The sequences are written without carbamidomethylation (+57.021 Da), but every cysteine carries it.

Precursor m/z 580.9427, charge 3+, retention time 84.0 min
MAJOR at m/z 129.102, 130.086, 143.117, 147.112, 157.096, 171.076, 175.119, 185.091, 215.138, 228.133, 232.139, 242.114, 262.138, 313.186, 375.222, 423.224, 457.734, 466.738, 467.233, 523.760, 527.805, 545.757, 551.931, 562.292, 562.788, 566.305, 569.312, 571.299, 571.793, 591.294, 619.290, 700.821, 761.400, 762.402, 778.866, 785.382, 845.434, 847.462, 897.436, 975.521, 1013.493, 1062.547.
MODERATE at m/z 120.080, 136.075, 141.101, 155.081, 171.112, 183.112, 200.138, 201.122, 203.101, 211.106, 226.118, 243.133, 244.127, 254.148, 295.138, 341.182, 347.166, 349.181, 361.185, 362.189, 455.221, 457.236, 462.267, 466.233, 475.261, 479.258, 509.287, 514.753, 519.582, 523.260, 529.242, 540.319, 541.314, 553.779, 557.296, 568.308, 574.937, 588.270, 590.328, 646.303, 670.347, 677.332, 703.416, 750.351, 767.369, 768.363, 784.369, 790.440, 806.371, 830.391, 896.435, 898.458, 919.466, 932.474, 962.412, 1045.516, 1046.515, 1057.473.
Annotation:
- imm. F, 120.080
- imm. Y, 136.075
- a2, 157.096
- y1, 175.119
- b2, 185.091
- y2, 232.139
- b3, 242.114
- int. PGV, 254.148
- a4, 313.186
- b4, 341.182
- y3, 347.166
- y4, 475.261
- y13³⁺, 519.582
- y9²⁺, 545.757
- y14³⁺, 551.931
- precursor-H2O³⁺, 574.937
- y10²⁺, 619.290
- y11²⁺, 700.821
- y12²⁺, 750.351
- b7-H2O, 761.400
- y13²⁺, 778.866
- y8, 962.412
Top candidate: SPGVYFKDEQDKN[Deamidated]GR, 0.99
PTMs: deamidation on N13
Monoisotopic mass: 1739.8115 Da
Backbone bonds with an ion: 11 of 14
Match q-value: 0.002
Measured neutral mass: 1739.806 Da
Residues the ladder does not order: D8-D11

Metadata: Sample details: organism: Synechococcus; treatment: cyanophage infection. Digestion of the proteins employed trypsin. Spectra were recorded on Q Exactive using HCD fragmentation.